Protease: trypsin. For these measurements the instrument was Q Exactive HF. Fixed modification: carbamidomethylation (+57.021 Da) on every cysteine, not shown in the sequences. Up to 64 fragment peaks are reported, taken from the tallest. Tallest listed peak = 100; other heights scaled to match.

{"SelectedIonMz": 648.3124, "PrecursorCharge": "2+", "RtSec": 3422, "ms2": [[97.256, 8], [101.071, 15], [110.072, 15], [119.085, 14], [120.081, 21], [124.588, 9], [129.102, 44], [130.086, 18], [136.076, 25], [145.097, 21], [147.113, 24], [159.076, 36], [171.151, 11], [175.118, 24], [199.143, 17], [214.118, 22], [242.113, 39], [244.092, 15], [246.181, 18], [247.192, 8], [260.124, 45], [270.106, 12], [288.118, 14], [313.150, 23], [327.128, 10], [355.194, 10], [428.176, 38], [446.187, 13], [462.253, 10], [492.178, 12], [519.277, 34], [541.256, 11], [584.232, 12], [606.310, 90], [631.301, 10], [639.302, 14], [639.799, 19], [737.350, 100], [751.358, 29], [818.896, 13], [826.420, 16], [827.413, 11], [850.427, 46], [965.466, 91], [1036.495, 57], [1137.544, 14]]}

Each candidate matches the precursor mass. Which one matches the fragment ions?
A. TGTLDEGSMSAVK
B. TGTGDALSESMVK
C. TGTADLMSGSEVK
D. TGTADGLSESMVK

Answer: C, TGTADLMSGSEVK.

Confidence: almost certain
Ion assignments: 147.113 y1 +K; 246.181 y2 +V; 462.253 y4 +SE; 519.277 y5 +G; 606.310 y6 +S; 737.350 y7 +M; 850.427 y8 +L; 965.466 y9 +D; 1036.495 y10 +A; 1137.544 y11 +T; 159.076 b2 +TG; 260.124 b3 +T; 446.187 b5 +AD; 129.102 y1-H2O; 130.086 y1-NH3; 242.113 b3-H2O; 313.150 b4-H2O; 428.176 b5-H2O; 541.256 b6-H2O; 639.302 prec-H2O²⁺; 639.799 prec-NH3²⁺; 270.106 TAD-H2O internal; 288.118 TAD internal